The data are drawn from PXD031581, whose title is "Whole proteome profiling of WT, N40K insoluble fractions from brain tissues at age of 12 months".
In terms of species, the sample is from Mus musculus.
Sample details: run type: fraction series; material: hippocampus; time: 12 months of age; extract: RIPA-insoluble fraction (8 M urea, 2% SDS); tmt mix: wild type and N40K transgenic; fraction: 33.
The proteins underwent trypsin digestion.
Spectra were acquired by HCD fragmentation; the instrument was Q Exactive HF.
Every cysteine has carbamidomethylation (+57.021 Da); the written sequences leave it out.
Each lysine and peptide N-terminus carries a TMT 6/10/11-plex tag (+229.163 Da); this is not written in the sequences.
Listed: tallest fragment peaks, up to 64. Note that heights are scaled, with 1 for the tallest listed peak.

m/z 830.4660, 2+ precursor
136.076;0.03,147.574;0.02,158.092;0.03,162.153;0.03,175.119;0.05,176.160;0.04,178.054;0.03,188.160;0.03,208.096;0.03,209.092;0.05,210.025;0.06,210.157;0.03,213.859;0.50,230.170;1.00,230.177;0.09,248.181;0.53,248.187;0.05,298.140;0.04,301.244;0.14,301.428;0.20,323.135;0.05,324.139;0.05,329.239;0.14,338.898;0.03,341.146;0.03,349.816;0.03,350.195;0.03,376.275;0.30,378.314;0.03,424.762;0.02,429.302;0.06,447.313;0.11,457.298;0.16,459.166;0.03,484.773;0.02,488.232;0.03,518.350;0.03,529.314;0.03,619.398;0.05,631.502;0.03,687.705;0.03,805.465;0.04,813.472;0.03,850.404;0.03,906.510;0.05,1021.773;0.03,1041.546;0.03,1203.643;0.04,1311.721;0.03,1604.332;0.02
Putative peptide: VQPAETGETAAK
Reliability: 0.90
Calculated mass: 1658.9245 Da; Intensity explained: 48%; Backbone bonds with an ion: 8 of 11; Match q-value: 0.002; Source protein: Glutamate-rich protein 5 (Erich5, Q8K0S2); Protein's organism: Mus musculus; Measured neutral mass: 1658.917 Da
Matched peaks:
- y1, 376.275
- y2, 447.313
- y3, 518.350
- y4, 619.398
- y6, 805.465
- y7, 906.510
- y10, 1203.643
- b1, 329.239
- b2, 457.298
- b8, 1041.546
- a1, 301.244
- a2, 429.302
- internal PAE, 298.140
- cleaved tag, 230.170